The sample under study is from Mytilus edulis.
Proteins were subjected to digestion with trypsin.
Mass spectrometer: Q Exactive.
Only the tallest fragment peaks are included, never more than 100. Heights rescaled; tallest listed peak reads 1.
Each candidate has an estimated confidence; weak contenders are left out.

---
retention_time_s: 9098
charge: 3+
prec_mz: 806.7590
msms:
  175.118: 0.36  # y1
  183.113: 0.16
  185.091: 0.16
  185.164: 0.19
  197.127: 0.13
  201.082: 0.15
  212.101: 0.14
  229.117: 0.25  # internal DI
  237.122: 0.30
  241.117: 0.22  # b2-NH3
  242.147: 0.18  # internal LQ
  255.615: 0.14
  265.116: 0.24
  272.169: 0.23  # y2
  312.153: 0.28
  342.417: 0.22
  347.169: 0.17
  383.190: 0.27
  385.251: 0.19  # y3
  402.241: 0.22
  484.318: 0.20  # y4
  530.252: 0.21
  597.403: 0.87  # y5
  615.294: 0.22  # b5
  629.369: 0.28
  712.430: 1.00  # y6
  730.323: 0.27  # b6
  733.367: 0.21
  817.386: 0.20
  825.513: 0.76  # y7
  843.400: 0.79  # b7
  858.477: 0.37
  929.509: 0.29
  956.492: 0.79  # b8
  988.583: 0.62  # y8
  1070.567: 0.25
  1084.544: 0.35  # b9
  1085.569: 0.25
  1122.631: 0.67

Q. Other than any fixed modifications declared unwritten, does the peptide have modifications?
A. No reportable modification.

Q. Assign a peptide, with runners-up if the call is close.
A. KEDIEDLLQMTNYIDLVIPR
Chance of being right: 0.99
Also possible: none found